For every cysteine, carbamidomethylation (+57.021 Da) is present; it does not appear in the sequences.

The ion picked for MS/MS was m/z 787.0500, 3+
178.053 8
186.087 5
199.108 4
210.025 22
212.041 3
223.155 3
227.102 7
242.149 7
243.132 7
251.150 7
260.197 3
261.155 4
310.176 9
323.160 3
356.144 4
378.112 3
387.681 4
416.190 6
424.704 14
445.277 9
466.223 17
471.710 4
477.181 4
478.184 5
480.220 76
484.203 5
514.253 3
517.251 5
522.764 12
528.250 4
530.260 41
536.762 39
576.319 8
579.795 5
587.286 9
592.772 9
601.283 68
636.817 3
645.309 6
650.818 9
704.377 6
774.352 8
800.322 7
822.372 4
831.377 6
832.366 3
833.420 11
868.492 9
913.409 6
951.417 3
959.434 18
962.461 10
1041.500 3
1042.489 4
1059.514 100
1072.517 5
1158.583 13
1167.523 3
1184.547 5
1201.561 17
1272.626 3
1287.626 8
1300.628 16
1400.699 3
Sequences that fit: {"HLEHQEGQLEVPEEQMGQLK": 0.99}
Modified residues: none; Monoisotopic mass: 2358.1274 Da; Mass error: +0.3 ppm; Explained intensity: 79%; Backbone bonds with an ion: 15 of 19; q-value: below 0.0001; From protein: Involucrin (IVL, P07476); Measured neutral mass: 2358.128 Da; Residues the ladder does not order: H1-L2, E3-H4, G17-Q18, L19-K20
Fragment annotation: GQ internal = 186.087 | PE-28 internal = 199.108 | a2 = 223.155 | PE internal = 227.102 | QL internal = 242.149 | LE internal = 243.132 | b2 = 251.150 | y2 = 260.197 | b5^2 = 323.160 | PEE internal = 356.144 | b6^2 = 387.681 | b7^2 = 416.190 | y4 = 445.277 | b8-17^2 = 471.710 | b8^2 = 480.220 | PEEQ internal = 484.203 | b4 = 517.251 | b9-17^2 = 528.250 | y9^2 = 530.260 | b9^2 = 536.762 | y5 = 576.319 | y10^2 = 579.795 | b10-17^2 = 592.772 | b10^2 = 601.283 | b5 = 645.309 | b11^2 = 650.818 | y6 = 704.377 | b6 = 774.352 | b7 = 831.377 | y7 = 833.420 | b8 = 959.434 | y8 = 962.461 | y9-18 = 1041.500 | y9-17 = 1042.489 | y9 = 1059.514 | b9 = 1072.517 | y10 = 1158.583 | b10 = 1201.561 | a11 = 1272.626 | y11 = 1287.626 | b11 = 1300.628 | y12 = 1400.699

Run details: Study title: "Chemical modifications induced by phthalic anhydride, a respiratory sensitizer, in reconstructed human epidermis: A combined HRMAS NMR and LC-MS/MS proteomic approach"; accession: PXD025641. Source organism: Homo sapiens. Recorded for this sample: material: reconstructed human epidermis. Peptides were produced with trypsin as the protease. MS instrument: Q Exactive HF.